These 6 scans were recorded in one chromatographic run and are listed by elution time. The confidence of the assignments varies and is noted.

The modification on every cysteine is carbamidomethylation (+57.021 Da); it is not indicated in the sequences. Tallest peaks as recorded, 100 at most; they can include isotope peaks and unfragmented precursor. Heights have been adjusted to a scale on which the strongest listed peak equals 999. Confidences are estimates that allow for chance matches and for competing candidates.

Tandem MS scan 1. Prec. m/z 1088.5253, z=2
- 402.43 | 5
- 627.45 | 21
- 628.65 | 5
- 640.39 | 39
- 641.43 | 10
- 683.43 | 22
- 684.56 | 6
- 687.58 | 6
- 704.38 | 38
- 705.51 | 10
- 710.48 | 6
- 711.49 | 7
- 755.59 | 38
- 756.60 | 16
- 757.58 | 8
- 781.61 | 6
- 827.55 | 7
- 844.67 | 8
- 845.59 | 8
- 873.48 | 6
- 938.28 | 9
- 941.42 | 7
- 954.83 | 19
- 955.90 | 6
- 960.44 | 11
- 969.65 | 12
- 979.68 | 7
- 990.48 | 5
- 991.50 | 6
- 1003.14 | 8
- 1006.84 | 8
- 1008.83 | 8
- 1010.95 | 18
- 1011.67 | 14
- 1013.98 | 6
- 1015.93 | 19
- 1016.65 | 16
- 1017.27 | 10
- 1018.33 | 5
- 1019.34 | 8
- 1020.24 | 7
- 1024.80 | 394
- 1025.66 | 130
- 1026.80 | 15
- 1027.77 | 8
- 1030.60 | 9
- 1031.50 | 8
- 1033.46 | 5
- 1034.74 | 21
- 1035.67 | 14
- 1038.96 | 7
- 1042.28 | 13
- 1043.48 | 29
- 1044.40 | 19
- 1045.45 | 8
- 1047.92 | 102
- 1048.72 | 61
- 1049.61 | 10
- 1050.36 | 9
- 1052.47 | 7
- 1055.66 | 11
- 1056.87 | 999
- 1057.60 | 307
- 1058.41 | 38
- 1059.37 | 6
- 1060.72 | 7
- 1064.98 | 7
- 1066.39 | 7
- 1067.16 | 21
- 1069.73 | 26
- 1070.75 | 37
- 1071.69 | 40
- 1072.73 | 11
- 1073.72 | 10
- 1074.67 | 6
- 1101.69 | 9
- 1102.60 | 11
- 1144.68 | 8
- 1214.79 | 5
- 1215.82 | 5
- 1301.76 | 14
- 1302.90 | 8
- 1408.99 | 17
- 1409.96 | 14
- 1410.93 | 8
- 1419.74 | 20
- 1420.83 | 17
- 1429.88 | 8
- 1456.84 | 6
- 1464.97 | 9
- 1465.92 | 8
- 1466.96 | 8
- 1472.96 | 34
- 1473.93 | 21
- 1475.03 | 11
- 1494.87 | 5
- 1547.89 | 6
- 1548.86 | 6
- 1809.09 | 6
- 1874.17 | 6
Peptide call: M[Oxidation]RPSTDTITVM[Oxidation]VENSHGLR (tentative)
Peak assignments: 704.38 b6, 1472.96 y13, 683.43 y6, 1473.93 y13 13C, 705.51 b6 13C, 684.56 y6 13C

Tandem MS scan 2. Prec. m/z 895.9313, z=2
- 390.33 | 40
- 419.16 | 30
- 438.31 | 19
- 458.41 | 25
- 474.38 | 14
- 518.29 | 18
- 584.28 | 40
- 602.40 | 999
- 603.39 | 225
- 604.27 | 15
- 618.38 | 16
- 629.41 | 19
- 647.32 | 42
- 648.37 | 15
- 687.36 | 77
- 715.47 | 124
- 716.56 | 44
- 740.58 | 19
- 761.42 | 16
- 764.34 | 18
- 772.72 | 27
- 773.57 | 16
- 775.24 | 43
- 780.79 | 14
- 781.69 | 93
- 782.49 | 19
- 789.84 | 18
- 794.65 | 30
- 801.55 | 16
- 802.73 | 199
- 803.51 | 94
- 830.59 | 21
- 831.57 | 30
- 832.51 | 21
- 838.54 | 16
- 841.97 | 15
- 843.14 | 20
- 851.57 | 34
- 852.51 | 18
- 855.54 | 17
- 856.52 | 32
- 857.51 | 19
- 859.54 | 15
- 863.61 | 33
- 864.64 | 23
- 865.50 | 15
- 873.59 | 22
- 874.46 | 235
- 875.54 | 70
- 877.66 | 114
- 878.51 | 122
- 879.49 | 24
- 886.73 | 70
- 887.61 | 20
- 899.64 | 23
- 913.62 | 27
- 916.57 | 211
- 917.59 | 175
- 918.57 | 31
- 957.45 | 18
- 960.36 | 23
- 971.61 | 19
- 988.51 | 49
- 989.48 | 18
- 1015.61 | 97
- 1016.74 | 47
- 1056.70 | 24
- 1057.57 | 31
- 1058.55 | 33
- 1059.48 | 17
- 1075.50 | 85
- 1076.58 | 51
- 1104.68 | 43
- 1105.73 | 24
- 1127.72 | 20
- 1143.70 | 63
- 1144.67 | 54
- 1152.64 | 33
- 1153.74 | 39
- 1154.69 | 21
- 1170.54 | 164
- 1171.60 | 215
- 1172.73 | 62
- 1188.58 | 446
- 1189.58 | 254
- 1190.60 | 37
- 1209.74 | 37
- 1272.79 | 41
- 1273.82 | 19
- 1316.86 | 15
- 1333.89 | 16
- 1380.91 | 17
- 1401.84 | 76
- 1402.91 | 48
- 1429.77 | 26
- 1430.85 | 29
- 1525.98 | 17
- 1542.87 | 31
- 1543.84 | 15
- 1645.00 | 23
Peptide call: DICEEQVNSLPGSITK via the M+1 peak (fairly confident) / HCECTWDSKLILTK (doubtful)
Order taken from the database: D1-I2, P11-S13, T15-K16
Peak assignments under the best match: 602.40 y6, 1188.58 b10, 1189.58 b10 13C, 874.46 b7, 603.39 y6 13C, 1171.60 b10-NH3, 916.57 y9, 1170.54 b10-H2O, 715.47 y7, 1015.61 y10, 781.69 y14(2+), 1075.50 b9, 1401.84 y13, 875.54 b7 13C, 1143.70 y11, 1172.73 b10-NH3 13C, 1144.67 y11 13C, 1076.58 b9 13C, 988.51 b8, 1402.91 y13 13C, 1016.74 y10 13C, 716.56 y7 13C, 775.24 b6, 647.32 b5, 1272.79 y12, 1058.55 b9-NH3, 856.52 b7-H2O, 1057.57 b9-H2O, 1542.87 b14, 1430.85 b13 13C, 1429.77 b13, 1273.82 y12 13C, 989.48 b8 13C, 1059.48 b9-NH3 13C, 648.37 b5 13C

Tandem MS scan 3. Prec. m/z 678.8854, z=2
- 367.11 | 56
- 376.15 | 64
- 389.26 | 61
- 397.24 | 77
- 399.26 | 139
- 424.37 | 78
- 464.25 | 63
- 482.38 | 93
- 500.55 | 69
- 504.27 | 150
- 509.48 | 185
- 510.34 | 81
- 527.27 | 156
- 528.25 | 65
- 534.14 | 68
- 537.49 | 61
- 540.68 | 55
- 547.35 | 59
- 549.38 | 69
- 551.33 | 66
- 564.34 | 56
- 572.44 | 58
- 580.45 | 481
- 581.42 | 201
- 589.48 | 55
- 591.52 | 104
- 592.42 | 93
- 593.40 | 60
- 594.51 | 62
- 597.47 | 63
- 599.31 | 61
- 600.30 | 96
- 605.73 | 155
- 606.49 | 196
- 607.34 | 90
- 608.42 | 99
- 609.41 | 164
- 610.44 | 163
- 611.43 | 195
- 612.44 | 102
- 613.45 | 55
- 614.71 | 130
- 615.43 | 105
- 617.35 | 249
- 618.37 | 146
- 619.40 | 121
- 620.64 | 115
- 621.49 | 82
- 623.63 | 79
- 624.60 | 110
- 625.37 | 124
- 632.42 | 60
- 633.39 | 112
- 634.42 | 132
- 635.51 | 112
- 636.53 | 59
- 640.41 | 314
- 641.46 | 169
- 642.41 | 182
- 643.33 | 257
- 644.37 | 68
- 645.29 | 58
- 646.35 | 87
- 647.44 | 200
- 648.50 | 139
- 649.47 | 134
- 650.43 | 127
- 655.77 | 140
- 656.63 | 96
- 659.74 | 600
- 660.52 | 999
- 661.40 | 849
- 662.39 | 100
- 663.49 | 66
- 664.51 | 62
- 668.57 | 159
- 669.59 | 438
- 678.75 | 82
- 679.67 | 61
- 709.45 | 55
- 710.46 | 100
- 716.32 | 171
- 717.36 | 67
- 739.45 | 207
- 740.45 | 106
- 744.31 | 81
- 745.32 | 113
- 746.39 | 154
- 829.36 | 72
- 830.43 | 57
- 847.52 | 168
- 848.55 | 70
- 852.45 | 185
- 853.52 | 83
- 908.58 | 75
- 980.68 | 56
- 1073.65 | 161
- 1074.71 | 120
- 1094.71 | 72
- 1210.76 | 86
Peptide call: [Gln->pyro-Glu]-QLDGIHVTILHK (confident)
Order taken from the database: Q1-D3, G4-H6, T8-L10
Peak assignments: 669.59 p-H2O(2+), 647.44 b6, 611.43 y5, 509.48 y9(2+), 847.52 y7 or b8, 1073.65 b10, 746.39 b7, 1074.71 b10 13C, 612.44 y5 13C, 710.46 y6, 482.38 a5, 1210.76 b11, 510.34 b5 or y4

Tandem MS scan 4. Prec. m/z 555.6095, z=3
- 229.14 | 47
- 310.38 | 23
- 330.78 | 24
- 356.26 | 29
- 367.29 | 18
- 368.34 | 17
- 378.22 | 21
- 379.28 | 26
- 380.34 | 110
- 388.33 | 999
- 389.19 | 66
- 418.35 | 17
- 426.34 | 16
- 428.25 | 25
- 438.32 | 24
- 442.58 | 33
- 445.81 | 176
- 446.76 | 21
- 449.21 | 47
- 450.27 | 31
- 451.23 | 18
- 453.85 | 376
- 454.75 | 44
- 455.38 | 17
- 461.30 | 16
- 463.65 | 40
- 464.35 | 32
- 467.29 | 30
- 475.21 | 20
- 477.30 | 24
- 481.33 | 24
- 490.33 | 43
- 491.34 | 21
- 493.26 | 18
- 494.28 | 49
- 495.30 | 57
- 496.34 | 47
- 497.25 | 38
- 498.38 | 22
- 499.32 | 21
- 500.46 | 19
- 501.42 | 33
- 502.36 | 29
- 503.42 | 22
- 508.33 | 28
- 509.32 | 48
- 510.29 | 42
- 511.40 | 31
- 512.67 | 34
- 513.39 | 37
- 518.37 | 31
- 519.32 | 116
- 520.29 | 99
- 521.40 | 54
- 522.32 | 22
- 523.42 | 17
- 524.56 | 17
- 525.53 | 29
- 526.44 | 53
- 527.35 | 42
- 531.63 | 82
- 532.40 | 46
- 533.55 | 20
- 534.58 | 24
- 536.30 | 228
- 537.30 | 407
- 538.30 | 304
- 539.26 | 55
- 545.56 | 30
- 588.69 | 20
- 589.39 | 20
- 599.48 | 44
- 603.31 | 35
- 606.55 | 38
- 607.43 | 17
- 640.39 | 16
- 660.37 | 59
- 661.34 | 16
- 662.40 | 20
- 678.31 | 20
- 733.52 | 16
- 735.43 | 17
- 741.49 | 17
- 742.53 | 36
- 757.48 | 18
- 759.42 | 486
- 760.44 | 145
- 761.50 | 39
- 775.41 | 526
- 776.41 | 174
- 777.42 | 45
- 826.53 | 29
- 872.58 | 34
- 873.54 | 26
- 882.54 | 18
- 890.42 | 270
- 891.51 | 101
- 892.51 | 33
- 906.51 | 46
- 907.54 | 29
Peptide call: TM[Oxidation]LQIGVMPM[Oxidation]LNER (confident)
Order taken from the database: T1-Q4, G6-V7, M10-R14
Peak assignments: 388.33 y6(2+), 775.41 y6, 759.42 b7, 453.85 y7(2+), 890.42 b8, 445.81 b8(2+), 776.41 y6 13C, 760.44 b7 13C, 380.34 b7(2+), 891.51 b8 13C, 531.63 y9(2+), 906.51 y7, 490.33 b4, 603.31 b5, 907.54 y7 13C, 678.31 y5

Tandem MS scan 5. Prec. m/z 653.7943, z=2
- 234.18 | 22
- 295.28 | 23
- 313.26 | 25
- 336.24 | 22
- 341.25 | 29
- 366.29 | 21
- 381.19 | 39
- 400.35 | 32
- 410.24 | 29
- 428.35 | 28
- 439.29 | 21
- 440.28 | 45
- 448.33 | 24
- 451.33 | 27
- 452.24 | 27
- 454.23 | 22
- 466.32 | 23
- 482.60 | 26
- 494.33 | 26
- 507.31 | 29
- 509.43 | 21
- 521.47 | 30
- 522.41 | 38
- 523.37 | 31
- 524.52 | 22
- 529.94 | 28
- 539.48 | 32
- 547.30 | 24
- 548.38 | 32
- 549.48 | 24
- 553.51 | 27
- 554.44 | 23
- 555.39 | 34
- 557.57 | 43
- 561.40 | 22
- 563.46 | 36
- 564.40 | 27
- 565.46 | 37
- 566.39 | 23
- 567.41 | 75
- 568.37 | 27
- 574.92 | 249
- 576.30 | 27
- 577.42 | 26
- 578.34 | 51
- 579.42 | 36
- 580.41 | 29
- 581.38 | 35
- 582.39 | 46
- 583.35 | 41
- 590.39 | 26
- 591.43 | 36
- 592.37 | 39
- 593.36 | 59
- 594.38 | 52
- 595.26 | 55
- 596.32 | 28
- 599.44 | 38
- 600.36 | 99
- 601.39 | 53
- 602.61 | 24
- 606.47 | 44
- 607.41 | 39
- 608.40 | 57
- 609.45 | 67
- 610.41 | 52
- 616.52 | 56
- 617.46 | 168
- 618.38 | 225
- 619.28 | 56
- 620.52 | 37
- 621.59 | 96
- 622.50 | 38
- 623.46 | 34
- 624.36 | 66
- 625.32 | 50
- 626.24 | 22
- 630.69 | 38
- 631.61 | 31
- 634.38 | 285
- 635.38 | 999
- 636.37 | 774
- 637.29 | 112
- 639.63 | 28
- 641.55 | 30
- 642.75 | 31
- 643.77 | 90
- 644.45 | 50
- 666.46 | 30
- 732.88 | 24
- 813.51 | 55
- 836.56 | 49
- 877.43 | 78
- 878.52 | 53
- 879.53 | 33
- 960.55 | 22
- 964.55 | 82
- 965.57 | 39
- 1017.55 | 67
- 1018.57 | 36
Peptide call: SAMGM[Oxidation]FVDAFSK (fairly confident)
Order taken from the database: S1-A2, S11-K12
Peak assignments: 574.92 y10(2+), 567.41 y5, 1017.55 y9, 813.51 y7, 381.19 y3, 1018.57 y9 13C, 666.46 y6, 452.24 y4, 568.37 y5 13C, 494.33 b5, 234.18 y2, 960.55 y8

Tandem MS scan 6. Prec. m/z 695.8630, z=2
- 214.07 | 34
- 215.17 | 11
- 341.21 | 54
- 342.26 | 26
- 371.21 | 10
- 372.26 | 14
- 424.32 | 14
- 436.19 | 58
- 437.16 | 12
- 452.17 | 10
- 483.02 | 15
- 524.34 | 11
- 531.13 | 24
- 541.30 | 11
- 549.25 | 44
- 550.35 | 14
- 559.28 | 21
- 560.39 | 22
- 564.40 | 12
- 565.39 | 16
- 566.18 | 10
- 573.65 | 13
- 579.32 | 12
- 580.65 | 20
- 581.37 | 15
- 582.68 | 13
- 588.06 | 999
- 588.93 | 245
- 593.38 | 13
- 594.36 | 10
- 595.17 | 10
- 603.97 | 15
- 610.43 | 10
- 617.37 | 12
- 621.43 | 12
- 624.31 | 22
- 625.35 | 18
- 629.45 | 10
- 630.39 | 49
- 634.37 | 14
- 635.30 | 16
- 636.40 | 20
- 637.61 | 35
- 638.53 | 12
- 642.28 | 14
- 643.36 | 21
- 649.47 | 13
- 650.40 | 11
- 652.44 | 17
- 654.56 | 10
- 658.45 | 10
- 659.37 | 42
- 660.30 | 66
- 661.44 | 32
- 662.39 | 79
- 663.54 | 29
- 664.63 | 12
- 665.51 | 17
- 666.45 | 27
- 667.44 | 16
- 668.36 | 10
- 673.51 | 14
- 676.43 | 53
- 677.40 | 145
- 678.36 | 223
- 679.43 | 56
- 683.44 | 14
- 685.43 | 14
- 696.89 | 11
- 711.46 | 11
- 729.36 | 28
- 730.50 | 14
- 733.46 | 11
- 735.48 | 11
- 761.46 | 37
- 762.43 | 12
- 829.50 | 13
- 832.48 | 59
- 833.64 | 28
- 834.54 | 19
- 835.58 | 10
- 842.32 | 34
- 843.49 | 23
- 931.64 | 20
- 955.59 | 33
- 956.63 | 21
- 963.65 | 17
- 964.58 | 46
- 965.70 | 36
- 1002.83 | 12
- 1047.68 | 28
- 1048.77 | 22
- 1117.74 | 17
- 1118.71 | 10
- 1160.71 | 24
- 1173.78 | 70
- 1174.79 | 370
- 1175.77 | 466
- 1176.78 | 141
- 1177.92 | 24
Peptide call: LCDAVAVLLNM[Oxidation]R (fairly confident)
Order taken from the database: L1-V5, N10-R12
Peak assignments: 662.39 y5, 832.48 y7, 436.19 y3, 630.39 b6, 549.25 y4, 761.46 y6, 842.32 b8, 955.59 b9, 663.54 y5 13C, 833.64 y7 13C, 729.36 b7, 843.49 b8 13C, 956.63 b9 13C, 559.28 b5, 730.50 b7 13C, 550.35 y4 13C, 437.16 y3 13C, 762.43 y6 13C

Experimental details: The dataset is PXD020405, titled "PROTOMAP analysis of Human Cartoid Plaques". The sample was obtained from Homo sapiens. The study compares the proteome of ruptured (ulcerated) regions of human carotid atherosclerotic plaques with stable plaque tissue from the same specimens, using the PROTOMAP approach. Experimental condition: material: carotid atherosclerotic plaque tissue; clinical group: carotid atherosclerosis; method: SDS-PAGE in-gel tryptic digest, label-free LC-MS/MS; fraction: gel band 7. enzyme=trypsin. MS/MS fragmentation: CID. Low-resolution MS/MS; allow 0.5 m/z on fragment masses.